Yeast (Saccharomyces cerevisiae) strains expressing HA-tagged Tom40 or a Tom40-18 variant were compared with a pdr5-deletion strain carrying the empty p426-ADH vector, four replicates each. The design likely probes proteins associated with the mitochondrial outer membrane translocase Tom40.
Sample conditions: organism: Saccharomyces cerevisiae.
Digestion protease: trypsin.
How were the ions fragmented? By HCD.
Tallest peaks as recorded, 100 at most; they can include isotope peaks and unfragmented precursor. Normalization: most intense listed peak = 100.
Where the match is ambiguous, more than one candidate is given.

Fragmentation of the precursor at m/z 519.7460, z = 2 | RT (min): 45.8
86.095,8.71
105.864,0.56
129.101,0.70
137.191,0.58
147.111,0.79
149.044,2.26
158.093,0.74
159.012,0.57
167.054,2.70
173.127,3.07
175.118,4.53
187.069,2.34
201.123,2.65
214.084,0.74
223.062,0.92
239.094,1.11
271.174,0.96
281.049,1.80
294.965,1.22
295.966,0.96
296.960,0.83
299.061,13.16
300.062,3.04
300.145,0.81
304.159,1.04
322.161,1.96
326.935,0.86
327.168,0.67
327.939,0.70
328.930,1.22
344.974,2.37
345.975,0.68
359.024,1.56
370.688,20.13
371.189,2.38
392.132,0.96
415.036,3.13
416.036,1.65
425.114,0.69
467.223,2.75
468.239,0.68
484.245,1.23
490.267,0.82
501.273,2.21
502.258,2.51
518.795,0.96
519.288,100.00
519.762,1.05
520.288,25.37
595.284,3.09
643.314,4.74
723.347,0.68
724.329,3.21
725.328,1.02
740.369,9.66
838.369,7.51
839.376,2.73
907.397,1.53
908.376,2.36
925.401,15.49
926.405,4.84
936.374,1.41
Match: ISNEQYER (99%)
PTMs: none
Calculated mass: 1037.4778 Da
Precursor error: -0.3 ppm
Backbone bonds with an ion: 7 of 7
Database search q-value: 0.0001
Explained peaks: 86.095 L/I immonium | 158.093 y1-NH3+ | 173.127 a2+ | 175.118 y1+ | 201.123 b2+ | 304.159 y2+ | 467.223 y3+ | 595.284 y4+ | 724.329 y5+ | 725.328 y5+ iso1 | 838.369 y6+ | 839.376 y6+ iso1 | 907.397 y7-H2O+ | 908.376 y7-NH3+ | 925.401 y7+ | 926.405 y7+ iso1